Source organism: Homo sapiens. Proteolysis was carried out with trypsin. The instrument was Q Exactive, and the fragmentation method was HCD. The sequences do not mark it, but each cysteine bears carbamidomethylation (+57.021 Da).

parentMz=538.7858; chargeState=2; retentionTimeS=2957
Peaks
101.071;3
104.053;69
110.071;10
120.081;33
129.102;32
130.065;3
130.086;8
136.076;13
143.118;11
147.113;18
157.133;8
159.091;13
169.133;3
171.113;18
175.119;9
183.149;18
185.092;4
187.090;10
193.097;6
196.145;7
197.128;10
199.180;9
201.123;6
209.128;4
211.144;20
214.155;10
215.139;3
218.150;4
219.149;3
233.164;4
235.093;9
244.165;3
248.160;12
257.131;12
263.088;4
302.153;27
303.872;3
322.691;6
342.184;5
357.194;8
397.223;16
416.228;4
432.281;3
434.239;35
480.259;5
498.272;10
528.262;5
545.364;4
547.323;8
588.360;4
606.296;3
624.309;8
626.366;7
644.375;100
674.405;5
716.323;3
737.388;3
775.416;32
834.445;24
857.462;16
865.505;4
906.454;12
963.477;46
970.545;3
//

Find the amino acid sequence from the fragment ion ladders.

The precursor appears at m/z 538.7858 with charge 2+; its neutral mass is 1075.557 Da.

For the y series, read from the C-terminus and start from water plus a proton (19.018):
y1 147.113: +128.095 = K
y2 248.160: +101.047 = T
y3 434.239: +186.079 = W
y4 547.323: +113.084 = L/I
y5 644.375: +97.052 = P
y6 775.416: +131.041 = M
y7 906.454: +131.038 = M
y8 963.477: +57.023 = G
How far from the last y ion to MH+? 113.09 = L/I

b ions in order from the N-terminus, measured from a proton (1.007):
b2 171.113: +170.106 = tentatively A + V, or G + L/I, order unknown
b3 302.153: +131.040 = M

Matched to LGMMPLWTK, 1075.556 Da calc. The mass differences alone cannot distinguish L from I.

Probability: 99%
Interpreted peaks: {"147.113": "y1", "248.160": "y2", "434.239": "y3", "547.323": "y4", "644.375": "y5", "322.691": "y5^2+", "775.416": "y6", "906.454": "y7", "963.477": "y8", "171.113": "b2", "302.153": "b3", "129.102": "y1-18", "130.086": "y1-17", "416.228": "y3-18", "626.366": "y5-18", "143.118": "a2", "183.149": "int PL-28", "211.144": "int PL", "235.093": "int MM-28", "263.088": "int MM", "342.184": "int MPL", "397.223": "int PLW", "498.272": "int PLWT", "528.262": "int MPLW", "104.053": "imm. M", "159.091": "imm. W"}